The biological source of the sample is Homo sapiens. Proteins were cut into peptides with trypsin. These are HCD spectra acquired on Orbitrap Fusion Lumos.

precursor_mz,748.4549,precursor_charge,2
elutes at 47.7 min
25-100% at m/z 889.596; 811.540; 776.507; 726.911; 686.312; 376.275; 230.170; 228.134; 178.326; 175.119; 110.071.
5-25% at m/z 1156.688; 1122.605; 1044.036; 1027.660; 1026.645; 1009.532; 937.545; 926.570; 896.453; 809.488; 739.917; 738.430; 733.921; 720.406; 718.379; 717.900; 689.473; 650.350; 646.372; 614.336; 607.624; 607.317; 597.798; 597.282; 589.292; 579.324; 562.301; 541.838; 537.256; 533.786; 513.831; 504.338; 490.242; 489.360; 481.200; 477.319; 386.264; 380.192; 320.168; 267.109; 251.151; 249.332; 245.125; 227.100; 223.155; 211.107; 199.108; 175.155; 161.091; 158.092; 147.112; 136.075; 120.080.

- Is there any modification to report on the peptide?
  Yes. Modification entry: a TMT 6/10/11-plex tag on K11.

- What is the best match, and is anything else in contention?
    VQIEHISSLIK(+229.16) (high, 99%)

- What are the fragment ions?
  110.071 [Imm-H]; 211.107 [b2-NH3+]; 228.134 [b2+]; 230.170 [intact tag]; 376.275 [y1+]; 380.192 [int(IEH)]; 489.360 [y2+]; 513.831 [y7++]; 579.324 [a5+]; 607.317 [b5+]; 689.473 [y4+]; 720.406 [b6+]; 776.507 [y5+]; 889.596 [y6+]; 1026.645 [y7+]

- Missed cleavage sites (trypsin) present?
  No site was missed.